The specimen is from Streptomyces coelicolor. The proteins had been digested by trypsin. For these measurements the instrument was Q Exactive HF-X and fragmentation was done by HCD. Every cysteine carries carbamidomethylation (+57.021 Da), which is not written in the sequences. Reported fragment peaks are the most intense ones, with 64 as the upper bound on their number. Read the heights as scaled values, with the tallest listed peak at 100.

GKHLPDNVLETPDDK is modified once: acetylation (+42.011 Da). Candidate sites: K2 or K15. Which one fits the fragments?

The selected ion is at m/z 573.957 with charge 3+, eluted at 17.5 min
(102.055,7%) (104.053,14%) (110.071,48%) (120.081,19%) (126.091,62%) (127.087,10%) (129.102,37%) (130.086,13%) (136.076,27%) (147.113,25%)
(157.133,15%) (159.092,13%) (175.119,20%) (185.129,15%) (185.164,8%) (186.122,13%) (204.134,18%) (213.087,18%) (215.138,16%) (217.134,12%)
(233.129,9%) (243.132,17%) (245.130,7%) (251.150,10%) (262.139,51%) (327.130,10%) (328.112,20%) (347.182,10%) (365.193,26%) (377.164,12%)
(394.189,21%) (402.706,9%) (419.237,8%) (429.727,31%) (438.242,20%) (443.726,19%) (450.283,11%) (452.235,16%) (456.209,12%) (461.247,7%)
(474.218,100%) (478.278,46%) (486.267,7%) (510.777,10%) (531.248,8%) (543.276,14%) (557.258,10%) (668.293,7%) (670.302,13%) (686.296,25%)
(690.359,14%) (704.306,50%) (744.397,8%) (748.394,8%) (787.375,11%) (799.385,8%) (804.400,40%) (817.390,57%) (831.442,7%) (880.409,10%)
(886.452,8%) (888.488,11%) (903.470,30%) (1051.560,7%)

The modification sits at K2, so the peptide is GK[Acetyl]HLPDNVLETPDDK. The assignment to K2 agrees with y2 at 262.139, y4 at 474.218 and y7 at 817.390, while the assignment to K15 does not.

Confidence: 99%
Fragment assignments:
m/z 147.113: y1
m/z 262.139: y2
m/z 377.164: y3
m/z 474.218: y4
m/z 704.306: y6
m/z 817.390: y7
m/z 365.193: b3
m/z 478.278: b4
m/z 690.359: b6
m/z 804.400: b7
m/z 402.706: b7^2
m/z 903.470: b8
m/z 452.235: b8^2
m/z 787.375: b14^2
m/z 129.102: y1-H2O
m/z 130.086: y1-NH3
m/z 456.209: y4-H2O
m/z 557.258: y5-H2O
m/z 686.296: y6-H2O
m/z 799.385: y7-H2O
m/z 347.182: b3-H2O
m/z 461.247: b4-NH3
m/z 394.189: b7-NH3^2
m/z 886.452: b8-NH3
m/z 443.726: b8-NH3^2
m/z 450.283: a4
m/z 213.087: int PD
m/z 215.138: int LE-CO
m/z 243.132: int LE
m/z 251.150: int HL
m/z 327.130: int PDN
m/z 328.112: int PDD
m/z 102.055: imm E
m/z 110.071: imm H
m/z 126.091: imm K(ac)-NH3